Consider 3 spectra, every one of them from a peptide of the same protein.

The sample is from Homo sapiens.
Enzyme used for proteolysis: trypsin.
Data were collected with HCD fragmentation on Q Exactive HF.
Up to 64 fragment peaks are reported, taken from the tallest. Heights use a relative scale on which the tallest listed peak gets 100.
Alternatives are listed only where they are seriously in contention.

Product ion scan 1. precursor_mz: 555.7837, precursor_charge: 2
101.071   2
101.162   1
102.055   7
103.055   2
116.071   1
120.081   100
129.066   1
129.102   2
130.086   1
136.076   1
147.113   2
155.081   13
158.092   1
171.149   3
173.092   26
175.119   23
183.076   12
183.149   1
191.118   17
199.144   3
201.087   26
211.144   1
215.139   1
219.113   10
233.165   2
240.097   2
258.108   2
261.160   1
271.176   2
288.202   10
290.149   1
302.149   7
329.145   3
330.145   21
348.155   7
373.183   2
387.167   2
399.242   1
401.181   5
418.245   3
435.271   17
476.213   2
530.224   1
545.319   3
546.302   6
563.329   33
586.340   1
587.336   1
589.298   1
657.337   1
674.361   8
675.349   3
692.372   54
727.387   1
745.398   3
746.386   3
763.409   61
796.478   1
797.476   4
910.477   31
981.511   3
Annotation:
101.071 imm Q
102.055 a1
120.081 imm F
158.092 y1-NH3
173.092 a2
175.119 y1
183.076 b2-H2O
191.118 internal AF-CO
201.087 b2
219.113 internal AF
233.165 internal FL-CO
240.097 internal EQ-H2O
258.108 internal EQ
261.160 internal FL
271.176 y2-NH3
288.202 y2
290.149 internal AFA
329.145 internal AEQ
330.145 b3-H2O
348.155 b3
401.181 b4-H2O
418.245 y3-NH3
435.271 y3
476.213 internal FAEQ
530.224 b5-H2O
545.319 y4-H2O
546.302 y4-NH3
563.329 y4
674.361 y5-H2O
675.349 y5-NH3
692.372 y5
745.398 y6-H2O
746.386 y6-NH3
763.409 y6
910.477 y7
981.511 y8
Interpretation: EAFAEQFLR, 99%

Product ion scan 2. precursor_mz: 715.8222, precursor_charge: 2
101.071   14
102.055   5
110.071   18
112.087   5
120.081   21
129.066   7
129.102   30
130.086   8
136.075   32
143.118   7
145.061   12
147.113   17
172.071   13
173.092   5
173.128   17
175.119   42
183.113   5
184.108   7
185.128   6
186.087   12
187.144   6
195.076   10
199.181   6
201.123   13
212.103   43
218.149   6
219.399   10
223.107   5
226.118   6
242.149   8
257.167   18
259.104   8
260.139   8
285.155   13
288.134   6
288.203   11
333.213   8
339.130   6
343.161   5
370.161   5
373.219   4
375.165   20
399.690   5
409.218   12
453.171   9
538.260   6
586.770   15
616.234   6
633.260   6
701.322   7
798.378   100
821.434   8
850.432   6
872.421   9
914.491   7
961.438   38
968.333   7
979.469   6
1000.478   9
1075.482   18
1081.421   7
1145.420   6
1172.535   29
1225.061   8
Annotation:
102.055 imm E
112.087 imm R-NH3
120.081 imm F
136.075 imm Y
145.061 b2
172.071 internal GN
175.119 y1
184.108 internal NP-CO
212.103 internal NP
259.104 b3
339.130 b4-NH3
375.165 internal PNY
399.690 y6^2
409.218 y3
453.171 b5-NH3
538.260 y4
586.770 y9^2
616.234 b6-NH3
633.260 b6
701.322 y5
798.378 y6
961.438 y7
1075.482 y8
1172.535 y9
Interpretation: SGNPNYPYEFSR, 99%

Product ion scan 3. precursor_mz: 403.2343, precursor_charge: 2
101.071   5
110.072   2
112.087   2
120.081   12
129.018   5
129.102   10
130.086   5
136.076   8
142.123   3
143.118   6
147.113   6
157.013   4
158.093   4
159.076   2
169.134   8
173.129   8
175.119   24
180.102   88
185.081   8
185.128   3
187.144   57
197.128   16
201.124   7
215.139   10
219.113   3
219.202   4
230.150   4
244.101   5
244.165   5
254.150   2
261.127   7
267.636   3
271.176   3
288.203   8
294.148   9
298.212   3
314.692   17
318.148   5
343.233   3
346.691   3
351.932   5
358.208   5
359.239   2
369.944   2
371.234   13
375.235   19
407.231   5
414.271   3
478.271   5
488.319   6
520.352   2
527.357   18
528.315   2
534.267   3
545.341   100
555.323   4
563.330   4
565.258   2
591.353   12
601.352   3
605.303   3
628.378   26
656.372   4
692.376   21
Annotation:
112.087 imm R-NH3
158.093 y1-NH3
175.119 y1
197.128 b2-CH4SO
254.150 b3-CH4SO
261.127 b2
271.176 y2-NH3
288.203 y2
314.692 y6-CH4SO^2
318.148 b3
346.691 y6^2
358.208 y3-NH3
371.234 p-CH4SO^2
375.235 y3
488.319 y4
528.315 y5-NH3
545.341 y5
628.378 y6-CH4SO
692.376 y6
Interpretation: LM[Oxidation]GISIR, 99%

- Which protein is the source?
  Thyroglobulin (TG, P01266).